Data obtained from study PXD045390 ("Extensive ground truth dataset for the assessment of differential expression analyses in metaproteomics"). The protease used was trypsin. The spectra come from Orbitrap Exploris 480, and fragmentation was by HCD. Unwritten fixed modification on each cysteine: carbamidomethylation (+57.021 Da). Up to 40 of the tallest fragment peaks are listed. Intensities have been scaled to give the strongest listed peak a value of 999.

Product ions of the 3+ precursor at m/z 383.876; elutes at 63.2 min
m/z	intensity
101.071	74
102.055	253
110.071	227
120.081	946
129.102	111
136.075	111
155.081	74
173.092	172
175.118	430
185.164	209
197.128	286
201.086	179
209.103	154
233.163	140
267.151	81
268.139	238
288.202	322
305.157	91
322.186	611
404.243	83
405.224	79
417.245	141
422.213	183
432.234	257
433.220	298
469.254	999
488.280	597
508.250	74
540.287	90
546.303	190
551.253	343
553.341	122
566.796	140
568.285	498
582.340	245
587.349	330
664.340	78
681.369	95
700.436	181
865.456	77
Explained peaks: 101.071 a1, 102.055 imm(E), 120.081 imm(F), 155.081 PG internal, 175.118 y1, 267.151 b2-H2O, 268.139 b2-NH3, 305.157 y2-NH3, 322.186 y2, 422.213 b4-NH3, 469.254 y3, 540.287 a5, 551.253 b5-NH3, 568.285 b5, 582.340 y4, 664.340 b6-NH3, 681.369 b6, 865.456 y7
Call: QRPGELFFR
Est. probability: 99%
Mods: none | Chemical formula: C53H80N16O13 | Theoretical neutral mass: 1148.6091 Da | Cleavages seen: 5 of 8 | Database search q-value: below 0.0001 | Observed mass: 1148.606 Da
Probable co-eluting peptide: QIAHLVAELR/3 at m/z 383.90, with 288.202 y2, 417.245 y3, 488.280 y4, 587.349 y5, 700.436 y6